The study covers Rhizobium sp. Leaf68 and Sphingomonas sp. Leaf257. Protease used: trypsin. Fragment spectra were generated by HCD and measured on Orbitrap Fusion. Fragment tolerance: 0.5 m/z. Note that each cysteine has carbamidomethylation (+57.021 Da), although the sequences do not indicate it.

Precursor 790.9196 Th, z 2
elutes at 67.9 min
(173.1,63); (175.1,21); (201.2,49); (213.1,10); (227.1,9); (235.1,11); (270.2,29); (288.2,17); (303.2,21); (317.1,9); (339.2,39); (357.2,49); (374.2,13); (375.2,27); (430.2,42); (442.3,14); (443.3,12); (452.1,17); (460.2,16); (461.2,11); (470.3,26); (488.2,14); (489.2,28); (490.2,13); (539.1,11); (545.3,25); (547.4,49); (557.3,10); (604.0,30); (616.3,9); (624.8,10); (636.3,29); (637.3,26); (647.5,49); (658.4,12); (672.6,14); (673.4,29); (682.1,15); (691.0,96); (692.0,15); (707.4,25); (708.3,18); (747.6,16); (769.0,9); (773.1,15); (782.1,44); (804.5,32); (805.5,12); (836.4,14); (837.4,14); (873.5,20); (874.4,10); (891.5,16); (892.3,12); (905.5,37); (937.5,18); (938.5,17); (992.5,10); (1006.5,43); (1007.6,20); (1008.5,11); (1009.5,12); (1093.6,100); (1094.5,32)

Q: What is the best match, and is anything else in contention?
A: SLSSISTTMKDLAAR
Posterior probability: 0.99

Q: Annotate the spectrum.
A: {"1093.6": "y10", "691.0": "y13²⁺", "173.1": "a2", "547.4": "y10²⁺ or a6", "357.2": "b4-H2O", "647.5": "y12²⁺", "201.2": "b2", "782.1": "precursor-H2O²⁺", "1006.5": "y9", "430.2": "y4", "905.5": "y8", "1094.5": "y10+i", "804.5": "y7", "604.0": "y11²⁺", "270.2": "b3-H2O", "673.4": "y6", "375.2": "b4", "470.3": "b5-H2O", "545.3": "y5", "175.1": "y1", "1007.6": "y9+i", "288.2": "b3", "460.2": "a5", "747.6": "y14²⁺", "488.2": "b5", "658.4": "b7-H2O", "805.5": "y7+i", "557.3": "b6-H2O", "317.1": "y3"}

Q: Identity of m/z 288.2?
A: The signal at m/z 288.2 is annotated b3: the first 3 residues (SLS), charge 1+.